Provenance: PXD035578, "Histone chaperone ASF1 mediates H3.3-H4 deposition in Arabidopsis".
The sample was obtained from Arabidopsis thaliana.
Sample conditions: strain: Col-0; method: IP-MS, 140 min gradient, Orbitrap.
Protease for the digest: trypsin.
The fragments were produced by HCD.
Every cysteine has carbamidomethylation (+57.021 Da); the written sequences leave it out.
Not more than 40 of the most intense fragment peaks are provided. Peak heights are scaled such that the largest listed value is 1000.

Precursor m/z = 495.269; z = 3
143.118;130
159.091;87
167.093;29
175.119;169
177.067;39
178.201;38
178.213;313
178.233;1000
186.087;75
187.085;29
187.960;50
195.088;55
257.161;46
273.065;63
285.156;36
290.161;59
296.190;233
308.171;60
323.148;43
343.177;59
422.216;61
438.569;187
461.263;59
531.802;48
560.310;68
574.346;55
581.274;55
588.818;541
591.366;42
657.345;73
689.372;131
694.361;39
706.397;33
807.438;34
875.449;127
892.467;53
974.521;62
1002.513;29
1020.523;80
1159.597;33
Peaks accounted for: y1 175.119 | y4 591.366 | y4^2 296.190 | y5 706.397 | y6 892.467 | y8^2 531.802 | y9^2 560.310 | y10^2 588.818 | y11^2 657.345 | y11^3 438.569 | b3 308.171 | b5 422.216 | y3-NH3 461.263 | y4-NH3 574.346 | y5-NH3 689.372 | y6-NH3 875.449 | y7-NH3 974.521 | y10-NH3 1159.597 | b3-H2O 290.161 | a2 143.118 | internal HG-CO 167.093 | internal GGA 186.087 | internal HG 195.088 | internal GGAV 285.156 | internal HGGA 323.148 | imm W 159.091
Rank 1: AVHGGAVWDIFRR - very high, 99%
Modifications: none
Calculated mass: 1482.7844 Da
Intensity explained: 58%
Bond coverage: 8 of 12
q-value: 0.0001